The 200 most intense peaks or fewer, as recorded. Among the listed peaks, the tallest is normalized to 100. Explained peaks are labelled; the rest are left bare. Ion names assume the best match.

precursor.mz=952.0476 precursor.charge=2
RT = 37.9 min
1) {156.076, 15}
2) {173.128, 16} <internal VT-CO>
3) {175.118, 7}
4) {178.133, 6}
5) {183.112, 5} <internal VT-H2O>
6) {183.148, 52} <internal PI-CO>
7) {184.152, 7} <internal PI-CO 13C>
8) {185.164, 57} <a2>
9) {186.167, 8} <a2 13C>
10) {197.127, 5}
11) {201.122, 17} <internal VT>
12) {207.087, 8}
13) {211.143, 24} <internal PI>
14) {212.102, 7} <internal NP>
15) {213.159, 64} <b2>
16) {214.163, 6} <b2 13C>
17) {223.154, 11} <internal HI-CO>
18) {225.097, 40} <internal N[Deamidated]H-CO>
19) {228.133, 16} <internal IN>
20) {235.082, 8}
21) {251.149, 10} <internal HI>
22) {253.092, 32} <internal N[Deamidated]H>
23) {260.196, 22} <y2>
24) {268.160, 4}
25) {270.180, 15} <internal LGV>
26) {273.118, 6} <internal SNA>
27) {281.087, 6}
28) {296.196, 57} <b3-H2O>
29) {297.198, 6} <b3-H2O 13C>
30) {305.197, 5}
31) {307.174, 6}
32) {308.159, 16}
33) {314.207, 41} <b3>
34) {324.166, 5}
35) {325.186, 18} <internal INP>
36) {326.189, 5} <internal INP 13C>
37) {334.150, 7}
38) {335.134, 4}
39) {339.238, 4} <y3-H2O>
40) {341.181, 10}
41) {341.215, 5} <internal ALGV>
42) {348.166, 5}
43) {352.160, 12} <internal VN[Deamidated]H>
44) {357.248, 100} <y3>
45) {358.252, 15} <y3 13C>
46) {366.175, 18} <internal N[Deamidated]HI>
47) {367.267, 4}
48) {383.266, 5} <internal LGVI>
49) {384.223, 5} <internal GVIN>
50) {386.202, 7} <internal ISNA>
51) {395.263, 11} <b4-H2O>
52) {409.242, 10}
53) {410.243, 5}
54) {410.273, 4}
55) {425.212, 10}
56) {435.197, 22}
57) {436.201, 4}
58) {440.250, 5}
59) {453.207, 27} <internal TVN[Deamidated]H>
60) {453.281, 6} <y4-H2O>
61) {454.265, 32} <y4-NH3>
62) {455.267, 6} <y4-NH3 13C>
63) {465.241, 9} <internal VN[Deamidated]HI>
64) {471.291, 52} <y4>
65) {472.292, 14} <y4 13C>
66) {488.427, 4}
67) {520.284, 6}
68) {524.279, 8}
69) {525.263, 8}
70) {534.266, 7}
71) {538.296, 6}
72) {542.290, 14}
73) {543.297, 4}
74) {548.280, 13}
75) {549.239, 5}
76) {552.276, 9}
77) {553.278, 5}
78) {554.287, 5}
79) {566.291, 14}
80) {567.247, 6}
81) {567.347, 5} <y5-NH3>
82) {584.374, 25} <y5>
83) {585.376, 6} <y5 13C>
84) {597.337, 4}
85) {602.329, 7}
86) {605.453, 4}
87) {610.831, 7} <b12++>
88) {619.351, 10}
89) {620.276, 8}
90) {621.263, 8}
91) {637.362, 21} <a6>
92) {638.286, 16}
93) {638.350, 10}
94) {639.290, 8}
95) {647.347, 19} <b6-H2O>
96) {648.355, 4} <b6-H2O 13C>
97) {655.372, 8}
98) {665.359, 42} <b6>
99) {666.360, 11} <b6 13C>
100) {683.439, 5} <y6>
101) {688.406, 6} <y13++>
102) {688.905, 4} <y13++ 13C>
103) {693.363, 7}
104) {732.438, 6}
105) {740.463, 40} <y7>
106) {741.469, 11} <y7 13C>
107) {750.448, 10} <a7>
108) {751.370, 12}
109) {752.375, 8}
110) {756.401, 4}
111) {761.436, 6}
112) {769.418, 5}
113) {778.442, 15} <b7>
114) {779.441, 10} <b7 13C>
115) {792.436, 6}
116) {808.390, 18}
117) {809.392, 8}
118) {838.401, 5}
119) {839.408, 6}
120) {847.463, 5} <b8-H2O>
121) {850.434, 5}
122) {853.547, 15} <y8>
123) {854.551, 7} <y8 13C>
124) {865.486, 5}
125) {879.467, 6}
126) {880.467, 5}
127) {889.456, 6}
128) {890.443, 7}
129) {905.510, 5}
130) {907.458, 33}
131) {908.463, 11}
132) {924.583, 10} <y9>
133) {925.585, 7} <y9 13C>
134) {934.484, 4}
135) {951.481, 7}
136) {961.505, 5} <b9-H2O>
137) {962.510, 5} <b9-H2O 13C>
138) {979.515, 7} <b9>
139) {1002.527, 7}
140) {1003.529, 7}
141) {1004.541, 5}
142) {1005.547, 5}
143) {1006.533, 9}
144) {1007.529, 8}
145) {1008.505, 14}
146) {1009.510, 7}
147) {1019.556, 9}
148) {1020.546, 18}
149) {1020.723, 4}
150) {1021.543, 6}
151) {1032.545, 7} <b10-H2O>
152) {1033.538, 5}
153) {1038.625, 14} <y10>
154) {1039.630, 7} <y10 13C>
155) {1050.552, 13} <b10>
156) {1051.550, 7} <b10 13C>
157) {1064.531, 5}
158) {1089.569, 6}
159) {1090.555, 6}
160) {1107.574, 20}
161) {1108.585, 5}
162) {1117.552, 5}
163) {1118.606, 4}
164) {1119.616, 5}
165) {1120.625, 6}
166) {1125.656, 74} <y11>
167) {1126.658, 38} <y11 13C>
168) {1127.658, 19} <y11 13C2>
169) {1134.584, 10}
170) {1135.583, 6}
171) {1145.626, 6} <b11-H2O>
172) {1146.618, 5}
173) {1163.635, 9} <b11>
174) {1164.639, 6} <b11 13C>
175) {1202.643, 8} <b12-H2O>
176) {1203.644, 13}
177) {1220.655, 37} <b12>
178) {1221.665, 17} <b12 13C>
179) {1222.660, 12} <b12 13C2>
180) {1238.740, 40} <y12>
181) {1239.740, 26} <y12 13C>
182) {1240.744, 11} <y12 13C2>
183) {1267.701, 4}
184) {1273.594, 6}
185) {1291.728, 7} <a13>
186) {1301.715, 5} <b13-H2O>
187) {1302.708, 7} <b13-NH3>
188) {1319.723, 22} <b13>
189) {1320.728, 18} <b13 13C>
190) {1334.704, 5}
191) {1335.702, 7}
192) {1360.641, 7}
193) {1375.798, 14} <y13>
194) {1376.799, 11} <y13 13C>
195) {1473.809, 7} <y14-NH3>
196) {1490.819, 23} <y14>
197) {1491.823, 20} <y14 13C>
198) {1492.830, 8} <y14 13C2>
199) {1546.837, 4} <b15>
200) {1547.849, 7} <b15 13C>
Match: IVTVN[Deamidated]HISNALGVINPIK
Estimated probability: 99%
Mods: deamidation on N5; Chemical formula: C86H147N23O25; Error: -6.9 ppm; Explained intensity: 68%; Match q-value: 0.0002; Species: Flavobacterium johnsoniae; Observed mass: 1902.081 Da; Stretches of unproven order: I1-V2, I17-K18

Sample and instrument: Source species: Flavobacterium johnsoniae UW101. Conditions of this sample: strain: UW101; material: soluble fraction; extract: SDS-PAGE gel bands, trypsin digest. The proteins underwent trypsin digestion. MS used: Orbitrap Fusion Lumos.